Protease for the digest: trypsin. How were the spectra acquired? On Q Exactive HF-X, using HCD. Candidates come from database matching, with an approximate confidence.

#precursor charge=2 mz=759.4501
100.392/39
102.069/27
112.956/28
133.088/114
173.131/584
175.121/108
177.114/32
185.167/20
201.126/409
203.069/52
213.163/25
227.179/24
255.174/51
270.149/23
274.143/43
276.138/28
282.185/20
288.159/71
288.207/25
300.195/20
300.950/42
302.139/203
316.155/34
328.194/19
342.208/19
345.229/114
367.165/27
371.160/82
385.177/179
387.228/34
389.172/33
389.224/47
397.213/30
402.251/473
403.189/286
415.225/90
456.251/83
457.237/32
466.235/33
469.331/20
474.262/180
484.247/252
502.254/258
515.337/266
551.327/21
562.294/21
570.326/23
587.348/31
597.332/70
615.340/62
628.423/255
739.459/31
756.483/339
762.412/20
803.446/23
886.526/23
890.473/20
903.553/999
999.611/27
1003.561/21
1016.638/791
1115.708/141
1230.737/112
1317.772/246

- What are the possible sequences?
  * SLSDVIFQLIGGLR, 0.99

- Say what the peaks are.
  - 903.55: y8
- 1016.64: y9
- 173.13: a2
- 402.25: y4
- 201.13: b2
- 756.48: y7
- 403.19: b4
- 515.34: y5
- 502.25: b5
- 628.42: y6
- 484.25: b5-H2O
- 1317.77: y12
- 302.14: internal-SDV
- 474.26: a5
- 385.18: b4-H2O
- 1115.71: y10
- 345.23: y3
- 1230.74: y11
- 175.12: y1
- 415.23: internal-LSDV
- 288.16: b3
- 597.33: b6-H2O
- 615.34: b6
- 203.07: internal-SD
- 389.22: internal-IFQ
- 316.16: internal-LSD
- 587.35: a6
- 739.46: y7-NH3
- 276.14: internal-FQ
- 999.61: y9-NH3
- 288.21: y2
- 213.16: internal-VI
- 227.18: internal-LI
- 886.53: y8-NH3
- 270.15: b3-H2O
- 1003.56: b9
- 762.41: b7
- 890.47: b8
- 185.17: internal-VI-CO
- 328.19: internal-DVI

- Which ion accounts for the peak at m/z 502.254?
  m/z 502.254 is b5: the first 5 residues (SLSDV), charge 1+.